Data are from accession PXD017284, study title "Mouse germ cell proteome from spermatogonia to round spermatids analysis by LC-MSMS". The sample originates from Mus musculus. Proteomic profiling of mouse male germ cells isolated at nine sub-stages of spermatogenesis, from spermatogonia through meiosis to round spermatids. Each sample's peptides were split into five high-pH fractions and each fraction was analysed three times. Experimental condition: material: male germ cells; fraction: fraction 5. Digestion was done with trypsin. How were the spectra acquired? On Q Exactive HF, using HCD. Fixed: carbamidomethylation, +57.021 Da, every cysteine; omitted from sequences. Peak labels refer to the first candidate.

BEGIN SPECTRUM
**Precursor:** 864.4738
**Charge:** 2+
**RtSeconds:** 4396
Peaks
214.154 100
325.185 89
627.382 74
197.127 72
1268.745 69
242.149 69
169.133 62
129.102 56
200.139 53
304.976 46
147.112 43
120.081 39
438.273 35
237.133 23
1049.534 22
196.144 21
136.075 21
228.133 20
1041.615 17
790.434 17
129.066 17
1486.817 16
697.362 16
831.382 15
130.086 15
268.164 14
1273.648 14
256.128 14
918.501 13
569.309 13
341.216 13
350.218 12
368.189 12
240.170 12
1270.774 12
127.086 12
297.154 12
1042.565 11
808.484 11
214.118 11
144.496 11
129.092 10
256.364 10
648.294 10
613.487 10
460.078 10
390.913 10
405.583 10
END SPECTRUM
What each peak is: 147.112 -> y1, 627.382 -> y6, 790.434 -> y7, 918.501 -> y8, 1049.534 -> y9, 1486.817 -> y13, 242.149 -> b2, 438.273 -> b4, 129.102 -> y1-18, 130.086 -> y1-17, 1273.648 -> y11-17, 214.154 -> a2, 297.154 -> int(PAQ), 325.185 -> int(PVQ), 341.216 -> int(VQL), 368.189 -> int(PAQA), 569.309 -> int(PVQLM), 136.075 -> imm Y
Top hit: QIPVQLMQYPAQAIK
Est. probability: 0.99
Alternative assignments: nothing close
Monoisotopic mass: 1726.9440 Da | Precursor error: -6.3 ppm | Explained intensity: 49% | Backbone bonds with an ion: 7 of 14 | Organism: Mus musculus | Observed mass: 1726.933 Da | Order taken from the database: Q1-I2, P3-V4, Q5-L6, P10-I14